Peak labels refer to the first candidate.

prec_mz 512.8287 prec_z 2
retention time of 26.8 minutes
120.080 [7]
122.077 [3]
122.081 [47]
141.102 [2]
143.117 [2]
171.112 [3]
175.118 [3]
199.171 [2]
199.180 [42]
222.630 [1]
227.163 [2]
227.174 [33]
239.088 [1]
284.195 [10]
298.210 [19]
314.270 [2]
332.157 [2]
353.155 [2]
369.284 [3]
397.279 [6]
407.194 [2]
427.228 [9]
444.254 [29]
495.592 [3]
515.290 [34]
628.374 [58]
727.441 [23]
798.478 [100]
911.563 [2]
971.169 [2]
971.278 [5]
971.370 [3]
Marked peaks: 175.118 [y1+] | 444.254 [y4+] | 515.290 [y5+] | 628.374 [y6+] | 727.441 [y7+] | 798.478 [y8+] | 911.563 [y9+] | 227.174 [b2+] | 298.210 [b3+] | 397.279 [b4+] | 427.228 [y4-NH3+] | 199.180 [a2+] | 369.284 [a4+] | 143.117 [int(AV-CO)] | 171.112 [int(AV)] | 284.195 [int(IAV)]
Top hit: LIAVLAPATR (99%)
Molecular formula: C47H85N13O12; Precursor mass error: -1.2 ppm; Intensity explained: 81%; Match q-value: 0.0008; Observed mass: 1023.643 Da; Order not shown by the fragments: P7-T9

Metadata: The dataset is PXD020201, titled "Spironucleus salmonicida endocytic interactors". The sample was obtained from Spironucleus salmonicida. The enzyme used for digestion was trypsin. The mass spectrometer used for acquisition was Orbitrap Fusion Lumos.